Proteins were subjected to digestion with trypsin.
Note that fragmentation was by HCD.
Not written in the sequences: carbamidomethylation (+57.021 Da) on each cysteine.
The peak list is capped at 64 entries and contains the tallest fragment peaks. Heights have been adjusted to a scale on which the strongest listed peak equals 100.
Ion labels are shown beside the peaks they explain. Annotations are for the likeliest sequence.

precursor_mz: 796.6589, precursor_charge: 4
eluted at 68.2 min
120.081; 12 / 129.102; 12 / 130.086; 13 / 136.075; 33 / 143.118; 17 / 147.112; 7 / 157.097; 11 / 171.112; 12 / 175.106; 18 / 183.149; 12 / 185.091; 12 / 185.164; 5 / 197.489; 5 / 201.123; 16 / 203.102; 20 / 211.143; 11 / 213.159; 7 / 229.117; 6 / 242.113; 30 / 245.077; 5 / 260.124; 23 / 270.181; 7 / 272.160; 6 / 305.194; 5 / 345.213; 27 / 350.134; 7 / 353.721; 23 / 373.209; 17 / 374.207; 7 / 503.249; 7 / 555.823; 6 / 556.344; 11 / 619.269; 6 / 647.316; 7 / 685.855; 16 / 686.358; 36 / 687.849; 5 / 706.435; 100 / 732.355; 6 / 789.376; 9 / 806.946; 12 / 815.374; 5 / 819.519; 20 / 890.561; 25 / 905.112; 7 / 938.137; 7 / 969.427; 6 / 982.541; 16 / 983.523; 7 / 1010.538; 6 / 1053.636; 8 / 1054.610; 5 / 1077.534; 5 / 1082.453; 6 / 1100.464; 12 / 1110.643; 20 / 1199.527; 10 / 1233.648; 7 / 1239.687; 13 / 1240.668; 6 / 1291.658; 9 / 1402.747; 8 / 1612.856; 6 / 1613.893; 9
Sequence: no confident match